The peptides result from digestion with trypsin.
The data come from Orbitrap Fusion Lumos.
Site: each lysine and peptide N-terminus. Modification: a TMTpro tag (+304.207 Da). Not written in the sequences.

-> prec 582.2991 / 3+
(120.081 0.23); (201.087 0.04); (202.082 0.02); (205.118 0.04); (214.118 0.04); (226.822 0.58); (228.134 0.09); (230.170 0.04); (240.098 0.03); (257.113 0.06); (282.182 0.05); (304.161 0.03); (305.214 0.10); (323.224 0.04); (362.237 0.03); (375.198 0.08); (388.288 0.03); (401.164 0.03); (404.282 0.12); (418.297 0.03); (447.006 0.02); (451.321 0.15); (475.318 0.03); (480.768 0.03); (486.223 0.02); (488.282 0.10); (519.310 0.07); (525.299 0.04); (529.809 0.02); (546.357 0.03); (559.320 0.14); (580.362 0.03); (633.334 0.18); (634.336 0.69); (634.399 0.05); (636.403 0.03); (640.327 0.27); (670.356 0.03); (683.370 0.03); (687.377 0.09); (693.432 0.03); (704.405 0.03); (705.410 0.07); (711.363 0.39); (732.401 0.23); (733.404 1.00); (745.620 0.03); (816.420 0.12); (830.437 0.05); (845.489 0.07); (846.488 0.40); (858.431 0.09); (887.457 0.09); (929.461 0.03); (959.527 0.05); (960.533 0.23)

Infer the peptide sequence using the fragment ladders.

At charge 3+, a precursor m/z of 582.2991 gives a neutral mass of 1743.875 Da.

y fragments, read from the C-terminus, starting with one water and one proton (19.018):
y2 304.161: +285.143 = a mass that would fit E + R, or V + W
y3 375.198: +71.037 = A
y4 488.282: +113.084 = L/I
y5 559.320: +71.038 = A
y6 687.377: +128.057 = Q
y7 816.420: +129.043 = E
y8 887.457: +71.037 = A
MH+ minus the last y ion: 857.43 = an unresolved gap

b series, reading in from the N-terminus, initial value a proton (1.007):
b1 362.237: +361.230 = G with the terminal +304.21
b2 525.299: +163.062 = Y
b3 640.327: +115.028 = D
b4 711.363: +71.036 = A
b5 858.431: +147.068 = F
b6 929.461: +71.030 = A

So far the sequence reads GYDAFAEQALA[gap 285.143], with masses in place of the unread parts. L stands for leucine or isoleucine, which have the same mass.

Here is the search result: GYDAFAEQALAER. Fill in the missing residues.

The gap of 285.143 is ER, calculated 285.144.
The peptide's calculated mass is 1743.875 Da.

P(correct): 99%
Peak assignments: 120.081 [Imm-F], 304.161 [y2], 305.214 [whole tag], 362.237 [b1], 375.198 [y3], 488.282 [y4], 525.299 [b2], 559.320 [y5], 640.327 [b3], 670.356 [y6-NH3], 683.370 [a4], 687.377 [y6], 711.363 [b4], 816.420 [y7], 830.437 [a5], 858.431 [b5], 887.457 [y8], 929.461 [b6]